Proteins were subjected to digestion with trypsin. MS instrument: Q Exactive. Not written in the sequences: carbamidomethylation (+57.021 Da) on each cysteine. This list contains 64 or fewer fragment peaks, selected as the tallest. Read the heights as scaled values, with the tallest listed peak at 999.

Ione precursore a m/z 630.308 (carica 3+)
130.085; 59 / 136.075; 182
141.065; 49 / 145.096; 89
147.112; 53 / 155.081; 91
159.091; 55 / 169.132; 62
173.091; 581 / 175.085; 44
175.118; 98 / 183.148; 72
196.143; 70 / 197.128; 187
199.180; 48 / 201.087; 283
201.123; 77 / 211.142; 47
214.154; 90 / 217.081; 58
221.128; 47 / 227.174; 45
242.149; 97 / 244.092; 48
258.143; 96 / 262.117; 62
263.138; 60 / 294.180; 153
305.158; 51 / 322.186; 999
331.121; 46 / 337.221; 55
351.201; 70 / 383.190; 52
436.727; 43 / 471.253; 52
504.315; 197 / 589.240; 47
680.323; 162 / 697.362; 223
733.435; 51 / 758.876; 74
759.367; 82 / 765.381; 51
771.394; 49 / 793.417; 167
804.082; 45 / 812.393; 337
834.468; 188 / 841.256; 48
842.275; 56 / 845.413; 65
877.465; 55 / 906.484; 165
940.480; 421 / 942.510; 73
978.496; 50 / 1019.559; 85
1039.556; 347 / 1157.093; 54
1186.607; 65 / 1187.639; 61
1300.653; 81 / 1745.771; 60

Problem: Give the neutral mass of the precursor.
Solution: The value is 1887.902 Da, the product of (m/z − 1.00728) and 3.

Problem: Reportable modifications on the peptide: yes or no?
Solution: None to report.

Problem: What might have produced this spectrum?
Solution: {"AETASENFVKDFLDFR": "99%"}

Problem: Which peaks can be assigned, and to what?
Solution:
mz,ion
173.091,a2
175.118,y1
201.087,b2
217.081,int. SE
244.092,int. EN
262.117,int. NF
305.158,y2-NH3
322.186,y2
331.121,int. SEN
589.240,b6
680.323,y5-NH3
697.362,y5
758.876,y12++
812.393,y6
940.480,y7
1039.556,y8
1186.607,y9
1300.653,y10

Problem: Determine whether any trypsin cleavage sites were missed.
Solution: 1 missed, following K10.

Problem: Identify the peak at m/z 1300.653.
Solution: Identity of m/z 1300.653: y10 - the last 10 residues (NFVKDFLDFR), charge 1+.

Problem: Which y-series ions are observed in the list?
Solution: y1, y2, y5, y6, y7, y8, y9, y10 and y12.

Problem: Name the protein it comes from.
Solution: SH2B adapter protein 1,SH2B adapter protein 3 (MEDL_36598, A0A8S3SY93), residues 25 to 40.